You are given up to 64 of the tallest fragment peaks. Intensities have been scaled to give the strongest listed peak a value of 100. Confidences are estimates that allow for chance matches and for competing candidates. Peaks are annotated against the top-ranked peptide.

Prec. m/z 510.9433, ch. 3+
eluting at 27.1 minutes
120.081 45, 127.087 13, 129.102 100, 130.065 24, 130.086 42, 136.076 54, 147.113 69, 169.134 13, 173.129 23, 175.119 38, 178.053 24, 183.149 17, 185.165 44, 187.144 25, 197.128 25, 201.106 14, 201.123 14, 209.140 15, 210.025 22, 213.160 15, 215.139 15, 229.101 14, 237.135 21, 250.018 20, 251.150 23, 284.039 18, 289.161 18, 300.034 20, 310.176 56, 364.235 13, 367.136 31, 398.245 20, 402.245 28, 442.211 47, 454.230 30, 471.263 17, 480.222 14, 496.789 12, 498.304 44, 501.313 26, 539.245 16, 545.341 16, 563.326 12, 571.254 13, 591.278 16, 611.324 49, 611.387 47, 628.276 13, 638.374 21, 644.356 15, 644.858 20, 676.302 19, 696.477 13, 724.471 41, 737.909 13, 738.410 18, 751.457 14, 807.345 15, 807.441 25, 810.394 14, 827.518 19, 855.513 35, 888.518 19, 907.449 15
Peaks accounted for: {"147.113": "y1", "310.176": "y2", "539.245": "y4", "676.302": "y5", "807.345": "y6", "498.304": "b4", "611.387": "b5", "724.471": "b6", "855.513": "b7", "496.789": "b8++", "611.324": "b10++", "129.102": "y1-H2O", "130.086": "y1-NH3", "127.087": "b2-NH3++", "696.477": "a6", "827.518": "a7", "367.136": "int HND", "136.076": "imm Y"}
Rank 1: RLVELLMHNDYK (secure)
Mods: none; Elemental formula: C68H111N19O19S; Precursor error: +3.7 ppm; Explained intensity: 42%; Bonds covered: 7 of 11; Measured neutral mass: 1529.808 Da; Residues whose order the peaks leave open: R1-E4, N9-D10

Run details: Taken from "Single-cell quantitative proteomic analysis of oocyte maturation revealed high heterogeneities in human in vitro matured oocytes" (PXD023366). Organism(s): Homo sapiens. The sample: material: oocyte (single cell); time: metaphase II; treatment: in vivo maturation. Peptides were produced with trypsin as the protease. Precursors were fragmented using HCD; instrument: Q Exactive HF.